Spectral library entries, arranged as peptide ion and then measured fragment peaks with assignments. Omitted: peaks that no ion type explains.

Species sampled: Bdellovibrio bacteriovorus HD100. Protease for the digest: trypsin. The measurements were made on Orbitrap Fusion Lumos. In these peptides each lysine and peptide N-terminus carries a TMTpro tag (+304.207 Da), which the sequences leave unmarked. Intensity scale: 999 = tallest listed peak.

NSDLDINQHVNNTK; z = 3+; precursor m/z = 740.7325
110.071 422 immonium H
209.139 74 internal HV-28
237.134 61 internal HV
305.213 84 intact tag
419.256 113 b1
451.319 275 y1
508.793 152 y6^2
552.367 256 y2
621.316 394 b3
662.826 90 b9-17^2
666.409 248 y3
671.338 212 b9^2
671.839 236 b9^2 iso1
734.400 145 b4
735.393 294 y10-17^2
763.424 139 y4-17
780.452 753 y4
849.425 999 b5
879.520 417 y5
962.510 294 b6
1016.583 124 y6
1076.553 298 b7
1176.617 75 a8
1204.611 435 b8
Reliability: 0.99